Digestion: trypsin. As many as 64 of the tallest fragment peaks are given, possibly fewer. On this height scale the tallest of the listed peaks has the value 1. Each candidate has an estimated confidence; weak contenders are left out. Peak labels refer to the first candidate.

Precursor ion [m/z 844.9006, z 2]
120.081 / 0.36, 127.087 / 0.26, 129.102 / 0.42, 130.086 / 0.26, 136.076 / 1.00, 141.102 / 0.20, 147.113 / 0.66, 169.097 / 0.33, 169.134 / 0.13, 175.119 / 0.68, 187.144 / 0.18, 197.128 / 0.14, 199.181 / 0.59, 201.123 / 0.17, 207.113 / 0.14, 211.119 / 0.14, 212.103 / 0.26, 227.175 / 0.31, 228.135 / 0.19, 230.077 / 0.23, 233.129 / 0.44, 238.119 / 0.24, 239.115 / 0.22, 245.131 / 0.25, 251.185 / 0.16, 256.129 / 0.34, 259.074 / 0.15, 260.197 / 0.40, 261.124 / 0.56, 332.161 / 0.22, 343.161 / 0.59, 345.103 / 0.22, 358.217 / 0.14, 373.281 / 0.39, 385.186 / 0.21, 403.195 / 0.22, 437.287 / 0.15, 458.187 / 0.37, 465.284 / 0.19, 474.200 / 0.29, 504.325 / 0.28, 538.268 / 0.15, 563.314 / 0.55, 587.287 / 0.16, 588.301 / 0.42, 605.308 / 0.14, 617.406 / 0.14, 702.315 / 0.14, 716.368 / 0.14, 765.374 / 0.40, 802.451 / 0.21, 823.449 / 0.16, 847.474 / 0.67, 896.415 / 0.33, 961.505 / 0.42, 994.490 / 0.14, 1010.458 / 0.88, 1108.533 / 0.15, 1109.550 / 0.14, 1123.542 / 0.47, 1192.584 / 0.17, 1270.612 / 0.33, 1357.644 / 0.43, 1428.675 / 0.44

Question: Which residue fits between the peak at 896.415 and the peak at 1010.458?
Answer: They sit 114.043 apart, and that matches asparagine (N) (residue mass 114.043).

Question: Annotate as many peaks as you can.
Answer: 175.119 = y1 +R; 563.314 = y5; 765.374 = y7 +SD; 896.415 = y8 +M; 1010.458 = y9 +N; 1123.542 = y10 +I; 1270.612 = y11 +F; 1357.644 = y12 +S; 1428.675 = y13 +A; 261.124 = b2 +YP; 332.161 = b3 +A; 233.129 = a2; 238.119 = int. PAS-18; 256.129 = int. PAS; 403.195 = int. PASF; 120.081 = Imm-F; 136.076 = Imm-Y

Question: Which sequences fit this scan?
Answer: YPASFINMSDLSTSR [0.99]

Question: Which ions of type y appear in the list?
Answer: y1, y5, y7, y8, y9, y10, y11, y12 and y13.